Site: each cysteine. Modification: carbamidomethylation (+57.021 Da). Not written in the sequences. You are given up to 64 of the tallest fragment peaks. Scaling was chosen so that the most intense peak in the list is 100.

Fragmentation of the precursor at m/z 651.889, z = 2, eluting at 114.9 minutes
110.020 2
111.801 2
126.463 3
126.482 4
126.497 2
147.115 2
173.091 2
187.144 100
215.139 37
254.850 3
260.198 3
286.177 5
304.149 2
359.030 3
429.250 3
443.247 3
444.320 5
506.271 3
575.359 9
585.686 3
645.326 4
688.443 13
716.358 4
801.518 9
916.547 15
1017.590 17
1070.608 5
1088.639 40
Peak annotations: y1 147.115 | AT internal 173.091 | a2 187.144 | b2 215.139 | y2 260.198 | b3 286.177 | TDIL internal 443.247 | y4 444.320 | y5 575.359 | y6 688.443 | y7 801.518 | y8 916.547 | y9 1017.590 | y10 1088.639
Candidate: TLATDILMALLK (99%)
Chemical formula: C59H107N13O17S | Explained intensity: 86% | Backbone bonds with an ion: 9 of 11 | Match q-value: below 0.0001 | Taxon: Sordaria macrospora | Neutral mass: 1301.763 Da | Order taken from the database: T1-L2, A9-L10

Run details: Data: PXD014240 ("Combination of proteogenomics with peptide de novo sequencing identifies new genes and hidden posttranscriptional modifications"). The sample material stems from Sordaria macrospora. Sample conditions: strain: R19027 (wild type); genotype: wild type; genome: PRJNA391581; material: mycelium; time: 7 days; medium: BMM liquid medium; method: trypsin digestion, pH 8. Proteins were cut into peptides with trypsin.